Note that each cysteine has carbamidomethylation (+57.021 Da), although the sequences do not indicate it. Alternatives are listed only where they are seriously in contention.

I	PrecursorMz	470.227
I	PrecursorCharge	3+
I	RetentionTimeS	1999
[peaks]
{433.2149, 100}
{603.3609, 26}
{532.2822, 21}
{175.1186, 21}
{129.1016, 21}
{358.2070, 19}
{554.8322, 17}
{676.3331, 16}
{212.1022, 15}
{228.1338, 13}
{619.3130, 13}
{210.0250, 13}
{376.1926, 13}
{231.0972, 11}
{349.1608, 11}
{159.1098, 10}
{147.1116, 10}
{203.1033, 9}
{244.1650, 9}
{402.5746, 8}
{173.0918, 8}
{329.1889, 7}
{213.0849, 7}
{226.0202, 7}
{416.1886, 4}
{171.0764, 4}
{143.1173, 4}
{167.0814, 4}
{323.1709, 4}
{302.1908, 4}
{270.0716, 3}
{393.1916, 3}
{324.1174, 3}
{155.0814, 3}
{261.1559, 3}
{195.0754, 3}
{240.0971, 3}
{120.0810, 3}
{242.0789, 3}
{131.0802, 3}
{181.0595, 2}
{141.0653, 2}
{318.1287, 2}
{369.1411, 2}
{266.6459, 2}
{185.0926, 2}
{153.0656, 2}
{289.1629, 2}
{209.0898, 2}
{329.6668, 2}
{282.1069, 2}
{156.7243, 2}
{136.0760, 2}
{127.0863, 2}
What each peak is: 175.1186: y1 | 289.1629: y2 | 376.1926: y3 | 433.2149: y4 | 532.2822: y5 | 266.6459: y5++ | 619.3130: y6 | 676.3331: y7 | 228.1338: b2 | 416.1886: y4-NH3 | 329.6668: y7-H2O++ | 203.1033: TE-CO internal | 213.0849: TE-H2O internal | 231.0972: TE internal | 318.1287: TES internal
Proposed peptides:
* VQTESSTGSVGSNR (99%)
Chemical formula: C54H93N19O25
Calculated monoisotopic mass: 1407.6590 Da
Bond coverage: 8 of 13
From protein: Protein pelota homolog (PELO, Q9BRX2)
Observed mass: 1407.659 Da
Residues the ladder does not order: V1-Q2, T3-T7

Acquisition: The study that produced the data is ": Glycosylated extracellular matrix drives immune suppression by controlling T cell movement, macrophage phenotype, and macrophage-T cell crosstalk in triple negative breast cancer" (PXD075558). Source species: Homo sapiens. The proteins had been digested by trypsin. MS used: Q Exactive.